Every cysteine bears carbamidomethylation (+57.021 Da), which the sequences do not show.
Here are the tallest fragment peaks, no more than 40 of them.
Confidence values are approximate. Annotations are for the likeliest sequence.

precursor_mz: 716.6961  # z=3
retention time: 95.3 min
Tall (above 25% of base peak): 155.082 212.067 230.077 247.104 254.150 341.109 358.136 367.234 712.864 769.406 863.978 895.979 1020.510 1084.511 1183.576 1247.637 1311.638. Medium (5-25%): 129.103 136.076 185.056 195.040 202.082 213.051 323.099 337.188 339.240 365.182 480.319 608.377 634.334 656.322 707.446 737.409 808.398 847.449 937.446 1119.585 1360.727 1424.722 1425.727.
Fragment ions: 808.398 -> y7; 937.446 -> y8 +E; 1084.511 -> y9 +F; 1183.576 -> y10 +V; 1311.638 -> y11 +Q; 656.322 -> y11++; 1424.722 -> y12 +I; 712.864 -> y12++; 769.406 -> y13++ +L; 847.449 -> y15++ +GV; 895.979 -> y16++ +P; 230.077 -> b2 +DN; 358.136 -> b3 +Q; 129.103 -> y1-H2O; 1020.510 -> y9-CH4SO; 1119.585 -> y10-CH4SO; 1247.637 -> y11-CH4SO; 1360.727 -> y12-CH4SO; 737.409 -> y13-CH4SO++; 863.978 -> y16-CH4SO++; 212.067 -> b2-H2O; 213.051 -> b2-NH3; 341.109 -> b3-NH3; 202.082 -> a2; 155.082 -> int PG; 254.150 -> int PGV; 367.234 -> int PGVL; 480.319 -> int PGVLI; 608.377 -> int PGVLIQ; 1425.727 -> y12 13C
Interpretation: DNQPGVLIQVFEGERAM(ox)TK (99%)
PTMs: oxidation on M17; Formula: C92H150N26O31S; Intensity explained: 84%; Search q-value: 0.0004; Measured neutral mass: 2147.066 Da

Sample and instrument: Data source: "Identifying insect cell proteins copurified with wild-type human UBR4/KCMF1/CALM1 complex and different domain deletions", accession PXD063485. The origin of the sample is Trichoplusia ni. Experimental condition: strain: High Five cells; material: purified recombinant human UBR4/KCMF1/CALM1 complex with copurified insect proteins; extract: HisTrap affinity and size-exclusion purification. Digestion was done with Asp-N. Acquisition: HCD on Orbitrap Exploris 480.